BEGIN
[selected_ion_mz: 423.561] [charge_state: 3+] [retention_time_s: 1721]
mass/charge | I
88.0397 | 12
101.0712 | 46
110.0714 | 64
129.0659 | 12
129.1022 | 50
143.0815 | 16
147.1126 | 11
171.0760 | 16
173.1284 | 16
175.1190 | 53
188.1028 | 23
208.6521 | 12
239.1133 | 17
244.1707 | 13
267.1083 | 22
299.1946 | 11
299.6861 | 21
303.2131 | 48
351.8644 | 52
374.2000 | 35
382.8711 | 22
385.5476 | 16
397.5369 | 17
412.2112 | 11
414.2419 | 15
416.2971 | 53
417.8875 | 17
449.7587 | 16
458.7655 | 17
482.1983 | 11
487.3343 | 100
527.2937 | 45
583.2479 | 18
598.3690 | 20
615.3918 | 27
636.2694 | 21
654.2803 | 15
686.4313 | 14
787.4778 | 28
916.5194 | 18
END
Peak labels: {"immonium Q": 101.0712, "immonium H": 110.0714, "y1": 175.1190, "a2": 188.1028, "y3²⁺": 208.6521, "TH internal": 239.1133, "y4²⁺": 244.1707, "HE internal": 267.1083, "y5-NH3²⁺": 299.6861, "y2": 303.2131, "y9³⁺": 351.8644, "y10³⁺": 385.5476, "y3": 416.2971, "precursor-NH3³⁺": 417.8875, "y8-H2O²⁺": 449.7587, "y8²⁺": 458.7655, "b4": 482.1983, "y4": 487.3343, "y9²⁺": 527.2937, "b5": 583.2479, "y5-NH3": 598.3690, "y5": 615.3918, "b6-H2O": 636.2694, "b6": 654.2803, "y6": 686.4313, "y7": 787.4778, "y8": 916.5194}
Call: NTHETAQAIKR
Confidence: very high
Molecular formula: C52H89N19O18
Monoisotopic mass: 1267.6633 Da
Cleavages seen: 10 of 10
From protein: Large ribosomal subunit protein uL22 (RpL17, Q9W3W8)
Location: 28-38
Protein's organism: Drosophila melanogaster
Observed mass: 1267.661 Da
Residues whose order the peaks leave open: none

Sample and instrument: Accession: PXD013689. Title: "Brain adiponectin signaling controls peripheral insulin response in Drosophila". Origin (species): Drosophila melanogaster. Experimental condition: material: whole larvae lysate; extract: anti-Myc immunoprecipitation. Enzyme used for proteolysis: trypsin. Instrument: Q Exactive.